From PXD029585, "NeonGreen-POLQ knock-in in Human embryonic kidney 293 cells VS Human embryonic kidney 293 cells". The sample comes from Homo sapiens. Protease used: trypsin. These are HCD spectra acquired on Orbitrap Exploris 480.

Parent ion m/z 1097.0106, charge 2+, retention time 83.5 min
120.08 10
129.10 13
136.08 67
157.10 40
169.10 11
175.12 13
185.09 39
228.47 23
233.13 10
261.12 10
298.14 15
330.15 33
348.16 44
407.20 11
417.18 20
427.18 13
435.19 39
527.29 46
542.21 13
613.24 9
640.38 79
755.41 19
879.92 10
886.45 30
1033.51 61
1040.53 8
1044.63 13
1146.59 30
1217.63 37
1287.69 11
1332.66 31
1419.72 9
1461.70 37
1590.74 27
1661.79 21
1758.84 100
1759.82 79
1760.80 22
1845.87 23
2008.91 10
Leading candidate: SPYSPAEEDALFMDLPTGPR, probability 0.99
Formula: C97H145N23O33S; Calculated mass: 2192.0096 Da; Explained intensity: 83%; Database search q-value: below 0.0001; Order not shown by the fragments: S1-P2, P16-P19
Marked peaks:
120.08 10 Imm-F
129.10 13 ?
136.08 67 Imm-Y
157.10 40 a(2)
169.10 11 PA internal
175.12 13 y(1)
185.09 39 b(2)
228.47 23 ?
233.13 10 PY-28 internal
261.12 10 PY internal
298.14 15 PAE internal
330.15 33 b(3)-18
348.16 44 b(3)
407.20 11 a(4)
417.18 20 b(4)-18
427.18 13 PAEE internal
435.19 39 b(4)
527.29 46 y(5)
542.21 13 PAEED internal
613.24 9 ?
640.38 79 y(6)
755.41 19 y(7)
879.92 10 y(16)^2
886.45 30 y(8)
1033.51 61 y(9)
1040.53 8 ?
1044.63 13 ?
1146.59 30 y(10)
1217.63 37 y(11)
1287.69 11 ?
1332.66 31 y(12)
1419.72 9 ?
1461.70 37 y(13)
1590.74 27 y(14)
1661.79 21 y(15)
1758.84 100 y(16)
1759.82 79 ?
1760.80 22 ?
1845.87 23 y(17)
2008.91 10 ?